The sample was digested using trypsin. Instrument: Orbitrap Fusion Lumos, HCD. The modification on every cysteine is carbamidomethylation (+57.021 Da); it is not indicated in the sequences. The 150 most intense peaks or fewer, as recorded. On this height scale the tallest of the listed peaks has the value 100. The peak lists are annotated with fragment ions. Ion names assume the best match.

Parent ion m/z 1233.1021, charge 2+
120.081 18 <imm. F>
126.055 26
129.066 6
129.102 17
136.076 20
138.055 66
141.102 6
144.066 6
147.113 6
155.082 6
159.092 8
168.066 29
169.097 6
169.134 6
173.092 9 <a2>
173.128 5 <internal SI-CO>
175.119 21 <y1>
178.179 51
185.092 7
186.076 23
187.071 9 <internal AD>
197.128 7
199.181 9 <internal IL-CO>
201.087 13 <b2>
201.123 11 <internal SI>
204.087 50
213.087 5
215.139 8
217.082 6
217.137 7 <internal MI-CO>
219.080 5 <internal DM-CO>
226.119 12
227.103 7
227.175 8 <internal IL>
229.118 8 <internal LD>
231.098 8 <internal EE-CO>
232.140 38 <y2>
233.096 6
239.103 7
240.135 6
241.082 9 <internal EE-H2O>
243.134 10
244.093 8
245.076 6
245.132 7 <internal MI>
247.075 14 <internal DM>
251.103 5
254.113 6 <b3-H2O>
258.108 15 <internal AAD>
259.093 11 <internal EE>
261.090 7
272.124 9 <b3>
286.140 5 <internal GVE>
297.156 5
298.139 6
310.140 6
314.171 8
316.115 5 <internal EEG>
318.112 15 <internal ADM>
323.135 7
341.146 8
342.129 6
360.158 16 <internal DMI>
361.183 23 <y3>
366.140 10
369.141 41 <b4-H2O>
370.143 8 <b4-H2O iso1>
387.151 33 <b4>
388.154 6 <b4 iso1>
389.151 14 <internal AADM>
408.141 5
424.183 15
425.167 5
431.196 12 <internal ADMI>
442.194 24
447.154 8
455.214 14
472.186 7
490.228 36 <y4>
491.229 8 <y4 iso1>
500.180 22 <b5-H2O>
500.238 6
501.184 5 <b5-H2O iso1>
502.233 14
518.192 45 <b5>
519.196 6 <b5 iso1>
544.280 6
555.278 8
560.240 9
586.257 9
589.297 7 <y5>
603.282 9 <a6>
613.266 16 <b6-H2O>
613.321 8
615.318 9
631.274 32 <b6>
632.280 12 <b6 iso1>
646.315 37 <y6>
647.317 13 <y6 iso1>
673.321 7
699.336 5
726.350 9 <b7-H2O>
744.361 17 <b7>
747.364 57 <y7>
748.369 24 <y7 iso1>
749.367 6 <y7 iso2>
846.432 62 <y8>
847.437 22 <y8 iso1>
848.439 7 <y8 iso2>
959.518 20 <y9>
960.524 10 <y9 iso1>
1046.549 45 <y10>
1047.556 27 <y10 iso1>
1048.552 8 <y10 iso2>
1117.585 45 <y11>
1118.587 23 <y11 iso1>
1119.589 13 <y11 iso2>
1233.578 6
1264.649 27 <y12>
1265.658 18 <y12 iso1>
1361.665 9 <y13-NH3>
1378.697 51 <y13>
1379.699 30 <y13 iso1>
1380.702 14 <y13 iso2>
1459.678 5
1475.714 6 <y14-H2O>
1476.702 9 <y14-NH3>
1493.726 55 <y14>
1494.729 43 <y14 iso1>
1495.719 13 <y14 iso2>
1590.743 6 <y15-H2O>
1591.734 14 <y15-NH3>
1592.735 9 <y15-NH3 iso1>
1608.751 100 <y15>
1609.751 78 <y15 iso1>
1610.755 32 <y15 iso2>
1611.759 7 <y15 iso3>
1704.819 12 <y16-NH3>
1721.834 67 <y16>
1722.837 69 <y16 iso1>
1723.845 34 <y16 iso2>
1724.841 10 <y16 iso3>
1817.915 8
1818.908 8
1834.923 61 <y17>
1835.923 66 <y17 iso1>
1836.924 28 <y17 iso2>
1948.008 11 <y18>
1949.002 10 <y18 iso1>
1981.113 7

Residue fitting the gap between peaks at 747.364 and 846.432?
Gap: 99.068 | Match: valine (V) | Residue mass: 99.068

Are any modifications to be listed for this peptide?
Yes, the peptide carries deamidation on Q1.

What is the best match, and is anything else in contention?
Q(+0.98)AADMILLDDNFASIVTGVEEGR
Reliability: 99%

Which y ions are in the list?
y1, y2, y3, y4, y5, y6, y7, y8, y9, y10, y11, y12, y13, y14, y15, y16, y17 and y18.

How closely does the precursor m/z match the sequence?
A theoretical m/z of 1233.0969 puts the error at +4.2 ppm.